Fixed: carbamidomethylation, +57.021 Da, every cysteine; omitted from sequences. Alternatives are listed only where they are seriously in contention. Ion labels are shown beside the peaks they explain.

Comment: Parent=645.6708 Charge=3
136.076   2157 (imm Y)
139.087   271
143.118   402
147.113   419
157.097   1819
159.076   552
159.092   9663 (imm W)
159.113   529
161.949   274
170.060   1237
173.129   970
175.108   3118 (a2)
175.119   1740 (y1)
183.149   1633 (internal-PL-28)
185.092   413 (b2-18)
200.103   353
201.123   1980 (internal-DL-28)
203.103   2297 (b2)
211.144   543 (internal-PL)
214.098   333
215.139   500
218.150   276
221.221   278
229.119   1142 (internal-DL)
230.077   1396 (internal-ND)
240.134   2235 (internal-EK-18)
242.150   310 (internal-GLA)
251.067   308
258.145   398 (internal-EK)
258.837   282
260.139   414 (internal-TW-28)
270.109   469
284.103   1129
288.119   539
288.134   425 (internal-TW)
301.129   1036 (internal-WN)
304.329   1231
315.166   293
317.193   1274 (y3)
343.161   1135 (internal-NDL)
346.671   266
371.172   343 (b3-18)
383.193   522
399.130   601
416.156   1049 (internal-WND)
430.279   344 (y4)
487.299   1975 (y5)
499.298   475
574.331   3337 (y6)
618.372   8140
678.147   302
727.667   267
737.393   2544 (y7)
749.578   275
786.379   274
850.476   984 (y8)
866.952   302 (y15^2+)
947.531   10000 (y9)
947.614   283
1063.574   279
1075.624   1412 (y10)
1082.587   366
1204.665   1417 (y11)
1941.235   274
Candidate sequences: {"TTWNDLEKPLYSGLAAR": "99%"}
Elemental formula: C87H135N23O27
Monoisotopic mass: 1933.9898 Da
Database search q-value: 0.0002
Residues the ladder does not order: W3-L6

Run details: Protease: trypsin. Instrument | Q Exactive.